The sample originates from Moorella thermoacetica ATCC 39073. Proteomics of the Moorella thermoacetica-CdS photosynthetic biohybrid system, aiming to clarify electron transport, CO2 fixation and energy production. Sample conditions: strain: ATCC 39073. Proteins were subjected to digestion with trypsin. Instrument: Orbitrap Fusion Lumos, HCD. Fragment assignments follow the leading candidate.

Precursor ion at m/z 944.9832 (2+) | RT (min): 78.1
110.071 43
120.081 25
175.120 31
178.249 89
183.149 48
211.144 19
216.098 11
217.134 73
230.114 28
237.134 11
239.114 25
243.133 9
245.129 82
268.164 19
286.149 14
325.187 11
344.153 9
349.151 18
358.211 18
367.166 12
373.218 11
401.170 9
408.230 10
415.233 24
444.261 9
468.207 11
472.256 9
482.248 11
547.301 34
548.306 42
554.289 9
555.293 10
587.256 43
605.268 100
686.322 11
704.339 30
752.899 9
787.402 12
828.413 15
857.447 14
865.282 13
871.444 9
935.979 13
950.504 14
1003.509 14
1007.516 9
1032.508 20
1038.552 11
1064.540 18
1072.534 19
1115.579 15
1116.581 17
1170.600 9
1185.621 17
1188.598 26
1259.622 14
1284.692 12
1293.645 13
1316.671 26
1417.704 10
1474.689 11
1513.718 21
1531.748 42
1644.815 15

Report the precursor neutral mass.
The calculation (m/z − 1.00728) × 2 returns 1887.952 Da.

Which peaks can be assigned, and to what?
367.166: y3
468.207: y4
605.268: y5
704.339: y6
1032.508: y9
1188.598: y11
1259.622: y12
1316.671: y13
1417.704: y14
1531.748: y16
1644.815: y17
871.444: y18++
245.129: b2
358.211: b3
415.233: b4
472.256: b5
857.447: b10
1072.534: b12
1185.621: b13
1284.692: b14
349.151: y3-H2O
587.256: y5-H2O
686.322: y6-H2O
1170.600: y11-H2O
1513.718: y16-H2O
555.293: b6-H2O
752.899: b16-H2O++
217.134: a2
444.261: a5
935.979: precursor-H2O++
183.149: int(PI-CO)
211.144: int(PI)
216.098: int(TN)
230.114: int(TQ)
237.134: int(VH)
239.114: int(HT)
268.164: int(PIG)
325.187: int(PIGG)
110.071: Imm-H
120.081: Imm-F

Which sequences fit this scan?
FPIGGTGAGVTNIVHTQGY - 0.99

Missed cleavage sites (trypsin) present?
Count: 0.

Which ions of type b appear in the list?
b2, b3, b4, b5, b10, b12, b13 and b14.